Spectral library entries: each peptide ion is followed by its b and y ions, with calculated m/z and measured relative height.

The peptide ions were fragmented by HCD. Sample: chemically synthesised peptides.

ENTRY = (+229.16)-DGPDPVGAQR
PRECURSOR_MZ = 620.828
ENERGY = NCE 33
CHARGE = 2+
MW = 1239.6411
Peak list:
627.357|1000 [y6] 614.298|970 [b4] 345.197|170 [b1]
175.119|90 [y1] 896.458|90 [y9] 402.219|40 [b2]
810.419|40 [b6] 431.236|20 [y4] 867.441|20 [b7]
938.478|20 [b8] 1066.537|20 [b9] 374.215|10 [y3]
839.437|10 [y8]

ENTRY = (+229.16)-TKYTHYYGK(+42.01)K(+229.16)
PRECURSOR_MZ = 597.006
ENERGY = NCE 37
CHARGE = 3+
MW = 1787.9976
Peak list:
766.466|1000 [y4] 603.403|970 [y3] 376.276|600 [y1]
929.529|530 [y5] 723.424|490 [b4] 430.745|450 [b5^2+]
459.313|320 [b2] 512.277|280 [b6^2+] 622.376|280 [b3]
546.381|170 [y2] 533.798|120 [y6^2+] 860.483|80 [b5]
593.808|70 [b7^2+] 1066.588|70 [y6]

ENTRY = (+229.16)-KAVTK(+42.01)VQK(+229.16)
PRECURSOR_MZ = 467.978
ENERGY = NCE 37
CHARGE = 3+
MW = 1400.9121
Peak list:
376.276|1000 [y1] 504.334|950 [y2] 603.403|540 [y3]
487.316|400 [y6^2+] 528.371|350 [b3] 400.266|280 [b5^2+]
429.302|220 [b2] 629.418|130 [b4] 799.524|80 [b5]
358.265|70 [b1] 773.508|50 [y4] 302.205|40 [y3^2+]